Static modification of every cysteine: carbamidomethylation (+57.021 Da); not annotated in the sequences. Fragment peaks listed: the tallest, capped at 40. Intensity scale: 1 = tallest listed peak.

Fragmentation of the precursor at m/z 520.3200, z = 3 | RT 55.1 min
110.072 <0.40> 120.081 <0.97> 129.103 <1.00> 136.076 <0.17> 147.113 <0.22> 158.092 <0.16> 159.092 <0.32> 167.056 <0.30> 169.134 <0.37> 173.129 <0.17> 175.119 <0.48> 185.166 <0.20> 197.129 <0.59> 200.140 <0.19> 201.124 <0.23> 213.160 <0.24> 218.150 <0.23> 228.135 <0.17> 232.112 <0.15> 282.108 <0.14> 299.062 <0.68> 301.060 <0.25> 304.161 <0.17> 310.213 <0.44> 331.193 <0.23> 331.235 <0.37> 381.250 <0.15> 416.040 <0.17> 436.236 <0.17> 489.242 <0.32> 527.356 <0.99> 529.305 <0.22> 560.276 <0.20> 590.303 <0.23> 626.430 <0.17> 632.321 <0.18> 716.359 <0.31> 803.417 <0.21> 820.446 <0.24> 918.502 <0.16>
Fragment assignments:
147.11 → y1 +K
218.15 → y2 +A
331.24 → y3 +L
527.36 → y5 +PV
626.43 → y6 +V
436.24 → b4
820.45 → b7 +K[Carbamyl]VN
129.10 → y1-H2O
200.14 → y2-H2O
201.12 → y2-NH3
590.30 → b5-NH3
803.42 → b7-NH3
310.21 → int. IVP
381.25 → int. PVLA
110.07 → H immonium
Candidates, best first:
1. ALHNK[Carbamyl]VNIVPVLAK: leaning, 75%
2. [Carbamyl]-ALHNKVNIVPVLAK: doubtful, 10%
3. another sequence or form: doubtful, 15%
Source protein: Septin (DPMN_013762, A0A9D4N610); Protein positions: 225-238

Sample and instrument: The analysed material came from Dreissena polymorpha. Enzyme used for proteolysis: trypsin. Source instrument: Q Exactive.